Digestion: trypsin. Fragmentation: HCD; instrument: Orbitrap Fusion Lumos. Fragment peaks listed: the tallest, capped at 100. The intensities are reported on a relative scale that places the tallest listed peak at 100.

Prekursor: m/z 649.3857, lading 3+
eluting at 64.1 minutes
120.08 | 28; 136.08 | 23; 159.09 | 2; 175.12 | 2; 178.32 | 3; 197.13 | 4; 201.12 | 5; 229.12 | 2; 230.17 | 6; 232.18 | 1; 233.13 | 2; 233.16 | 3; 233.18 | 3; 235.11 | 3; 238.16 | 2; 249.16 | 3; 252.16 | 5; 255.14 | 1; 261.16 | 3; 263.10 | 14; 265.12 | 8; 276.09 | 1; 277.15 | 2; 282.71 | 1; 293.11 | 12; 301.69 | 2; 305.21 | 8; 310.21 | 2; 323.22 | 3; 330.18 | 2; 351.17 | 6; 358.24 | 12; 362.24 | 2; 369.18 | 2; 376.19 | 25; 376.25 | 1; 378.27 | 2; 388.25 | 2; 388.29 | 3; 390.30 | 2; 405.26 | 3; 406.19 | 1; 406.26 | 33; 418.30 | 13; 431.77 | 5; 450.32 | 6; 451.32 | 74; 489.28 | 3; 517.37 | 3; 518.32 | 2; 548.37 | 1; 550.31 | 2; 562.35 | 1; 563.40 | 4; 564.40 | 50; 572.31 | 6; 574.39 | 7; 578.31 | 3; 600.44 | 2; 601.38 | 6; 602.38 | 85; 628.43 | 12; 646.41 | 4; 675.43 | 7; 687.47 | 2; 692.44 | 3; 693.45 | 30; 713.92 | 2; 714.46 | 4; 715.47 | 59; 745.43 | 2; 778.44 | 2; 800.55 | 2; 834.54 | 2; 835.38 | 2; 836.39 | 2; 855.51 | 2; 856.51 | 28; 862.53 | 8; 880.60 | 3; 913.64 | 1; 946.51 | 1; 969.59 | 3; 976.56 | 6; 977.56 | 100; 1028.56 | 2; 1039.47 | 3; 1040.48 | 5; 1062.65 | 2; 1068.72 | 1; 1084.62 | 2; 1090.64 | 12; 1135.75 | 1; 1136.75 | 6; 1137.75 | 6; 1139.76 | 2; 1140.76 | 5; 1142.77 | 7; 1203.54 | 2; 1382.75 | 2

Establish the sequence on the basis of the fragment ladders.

Since the precursor at m/z 649.3857 has charge 3+, its neutral mass is 1945.135 Da.

The y series goes from the C-terminus, and its starting value is water plus a proton (19.018):
y1 451.32: +432.30 = K(+304.21)
y2 564.40: +113.08 = L/I
y3 693.45: +129.05 = E
y4 856.51: +163.06 = Y
y5 969.59: +113.08 = L/I
y6 1084.62: +115.03 = D
Mass difference, last y ion to MH+: 861.52 = a gap, not read here

b ions read from the N-terminal end; the starting point is a proton (1.007):
b1 406.26: +405.25 = T with the terminal +304.21
b3 602.38: +196.12 = maybe P + V; order not shown
b4 715.47: +113.09 = L/I
b5 862.53: +147.06 = F
b6 977.56: +115.03 = D
b7 1090.64: +113.08 = L/I
b9 1382.75: +292.11 = maybe E + Y; order not shown
From the last b ion to the whole peptide (MH+, less water): 545.38 = maybe K(+304.21) + L/I; order not shown

From these steps alone: (tmtpro)-T[196.12]LFDLYELK(tmtpro). Leu and Ile weigh the same, so both are written L.

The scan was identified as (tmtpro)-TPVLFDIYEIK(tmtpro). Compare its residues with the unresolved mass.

196.12: PV, 196.121 by calculation
Whole peptide: calculated 1945.142 Da, measured 1945.135.

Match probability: 99%
Peak identities: 451.32 -> y1, 564.40 -> y2, 282.71 -> y2++, 693.45 -> y3, 856.51 -> y4, 969.59 -> y5, 1084.62 -> y6, 406.26 -> b1, 602.38 -> b3, 715.47 -> b4, 862.53 -> b5, 977.56 -> b6, 1090.64 -> b7, 1382.75 -> b9, 675.43 -> y3-H2O, 378.27 -> a1, 574.39 -> a3, 687.47 -> a4, 834.54 -> a5, 1062.65 -> a7, 197.13 -> int(PV), 201.12 -> int(DI-CO), 229.12 -> int(DI), 233.16 -> int(LF-CO), 235.11 -> int(FD-CO), 249.16 -> int(IY-CO), 261.16 -> int(LF), 263.10 -> int(FD), 265.12 -> int(YE-CO), 277.15 -> int(IY), 293.11 -> int(YE), 310.21 -> int(PVL), 376.19 -> int(LFD), 406.19 -> int(IYE), 572.31 -> int(PVLFD), 120.08 -> Imm-F, 136.08 -> Imm-Y, 305.21 -> cleaved tag